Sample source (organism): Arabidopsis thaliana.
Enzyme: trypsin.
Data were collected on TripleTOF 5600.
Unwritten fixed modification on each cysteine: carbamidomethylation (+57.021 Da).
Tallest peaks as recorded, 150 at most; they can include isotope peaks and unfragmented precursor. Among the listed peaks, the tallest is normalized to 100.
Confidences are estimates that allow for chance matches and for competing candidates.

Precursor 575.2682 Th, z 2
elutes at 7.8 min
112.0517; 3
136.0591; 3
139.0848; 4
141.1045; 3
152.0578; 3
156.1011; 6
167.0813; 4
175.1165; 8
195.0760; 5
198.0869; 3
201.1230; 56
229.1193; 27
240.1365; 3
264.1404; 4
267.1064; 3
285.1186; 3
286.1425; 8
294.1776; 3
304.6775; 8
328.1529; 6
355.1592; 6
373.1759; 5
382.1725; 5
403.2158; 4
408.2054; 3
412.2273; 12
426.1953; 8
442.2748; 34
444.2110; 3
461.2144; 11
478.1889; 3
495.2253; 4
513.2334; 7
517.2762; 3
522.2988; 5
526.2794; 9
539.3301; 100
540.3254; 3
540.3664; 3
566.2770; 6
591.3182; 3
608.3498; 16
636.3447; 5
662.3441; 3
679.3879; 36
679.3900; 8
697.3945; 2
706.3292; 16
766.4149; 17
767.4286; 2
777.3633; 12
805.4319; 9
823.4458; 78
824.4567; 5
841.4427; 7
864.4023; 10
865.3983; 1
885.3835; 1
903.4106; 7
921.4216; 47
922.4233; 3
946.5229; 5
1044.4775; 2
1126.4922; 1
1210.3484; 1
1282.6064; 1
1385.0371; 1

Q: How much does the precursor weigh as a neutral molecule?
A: Neutral mass = 2 × (m/z − 1.00728) = 1148.522 Da.

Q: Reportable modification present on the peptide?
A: Yes, modified as follows: phosphorylation on S6.

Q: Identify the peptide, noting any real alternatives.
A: {"DLGSAS(ph)PPVAR": 0.99}

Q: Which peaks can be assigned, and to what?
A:
* 175.1165 = y1
* 442.2748 = y4
* 539.3301 = y5
* 706.3292 = y6
* 777.3633 = y7
* 864.4023 = y8
* 921.4216 = y9
* 461.2144 = y9(2+)
* 229.1193 = b2
* 286.1425 = b3
* 373.1759 = b4
* 444.2110 = b5
* 522.2988 = y5-NH3
* 608.3498 = y6-H3PO4
* 304.6775 = y6-H3PO4(2+)
* 679.3879 = y7-H3PO4
* 766.4149 = y8-H3PO4
* 823.4458 = y9-H3PO4
* 903.4106 = y9-H2O
* 412.2273 = y9-H3PO4(2+)
* 355.1592 = b4-H2O
* 426.1953 = b5-H2O
* 513.2334 = b6-H3PO4
* 201.1230 = a2
* 526.2794 = prec-H3PO4(2+)
* 824.4567 = y9-H3PO4 13C
* 865.3983 = y8 13C
* 922.4233 = y9 13C

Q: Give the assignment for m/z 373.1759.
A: The peak at m/z 373.1759 comes from b4, that is, the first 4 residues (DLGS), charge 1+.